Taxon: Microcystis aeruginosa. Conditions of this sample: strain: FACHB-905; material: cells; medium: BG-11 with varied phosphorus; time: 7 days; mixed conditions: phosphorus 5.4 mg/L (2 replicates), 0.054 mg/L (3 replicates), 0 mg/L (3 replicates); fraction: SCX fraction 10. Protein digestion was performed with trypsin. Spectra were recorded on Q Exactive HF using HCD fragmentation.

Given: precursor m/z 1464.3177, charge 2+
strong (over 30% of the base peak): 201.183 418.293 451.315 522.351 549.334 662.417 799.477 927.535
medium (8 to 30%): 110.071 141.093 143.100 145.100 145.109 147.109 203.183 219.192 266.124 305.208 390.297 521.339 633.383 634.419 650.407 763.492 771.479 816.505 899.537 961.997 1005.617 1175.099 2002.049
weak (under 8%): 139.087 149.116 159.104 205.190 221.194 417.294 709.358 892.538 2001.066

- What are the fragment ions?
  451.315	y1 +K(+304.21)
522.351	y2 +A
650.407	y3 +Q
763.492	y4 +I
892.538	y5 +E
1005.617	y6 +I
2001.066	y17
418.293	b1 +(+304.21)-I
549.334	b2 +M
662.417	b3 +I
799.477	b4 +H
927.535	b5 +Q
961.997	b16++
633.383	y3-NH3
390.297	a1
521.339	a2
634.419	a3
771.479	a4
899.537	a5
266.124	int HQ
110.071	H immonium
305.208	tag ion

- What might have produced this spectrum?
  {"(+304.21)-IMIHQPLGGAQGQATDIEIQAK(+304.21)": "99%"}

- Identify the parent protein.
  ATP-dependent Clp protease proteolytic subunit (clpP, B0JSW5), residues 118 to 139.

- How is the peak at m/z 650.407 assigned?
  m/z 650.407 is assigned as y3, that is, the last 3 residues (QAK), charge 1+.

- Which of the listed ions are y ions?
  y1, y2, y3, y4, y5, y6 and y17.

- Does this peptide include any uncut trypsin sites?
  None were missed.